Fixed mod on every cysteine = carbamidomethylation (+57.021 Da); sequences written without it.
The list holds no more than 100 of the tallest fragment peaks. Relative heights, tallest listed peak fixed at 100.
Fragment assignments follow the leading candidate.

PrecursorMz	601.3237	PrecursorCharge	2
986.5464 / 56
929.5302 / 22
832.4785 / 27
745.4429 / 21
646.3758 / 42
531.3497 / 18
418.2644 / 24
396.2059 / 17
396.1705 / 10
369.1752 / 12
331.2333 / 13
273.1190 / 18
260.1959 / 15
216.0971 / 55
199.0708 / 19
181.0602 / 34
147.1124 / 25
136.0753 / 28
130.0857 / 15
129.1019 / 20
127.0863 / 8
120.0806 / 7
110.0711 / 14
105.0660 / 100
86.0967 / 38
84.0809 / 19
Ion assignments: y10 at 986.5464, b2 at 216.0971, y6 at 646.3758, imm. L/I at 86.0967, y8 at 832.4785, y1 at 147.1124, y4 at 418.2644, y9 at 929.5302, y7 at 745.4429, y1-H2O at 129.1019, b2-NH3 at 199.0708, imm. K-NH3 at 84.0809, b3 at 273.1190, y5 at 531.3497, y1-NH3 at 130.0857, y2 at 260.1959, y3 at 331.2333
Proposed peptide: SQGPSVDLSALK (almost certain, 99%)
Modified residues: none
Elemental formula: C51H88N14O19
Cleavages seen: 10 of 11
Protein's organism: Bos taurus

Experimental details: Sample from Bos taurus. Cells incubated 12 h in RPMI with 20% EV-depleted FCS; EV isolated from supernatant by ultracentrifugation, trypsin-digested; nanoLC-MS/MS on Q Exactive HF with Ultimate 3000; label-free quantification in Progenesis QI, Mascot search. Sample conditions: strain: TBL20 (BL20 infected with Theileria annulata Hissar); material: extracellular vesicles from culture supernatant; treatment: Theileria annulata infection; time: 12 hours conditioning; medium: RPMI with 20% EV-depleted fetal calf serum; extract: ultracentrifugation EV pellet, tryptic digest. Proteins were cut into peptides with trypsin.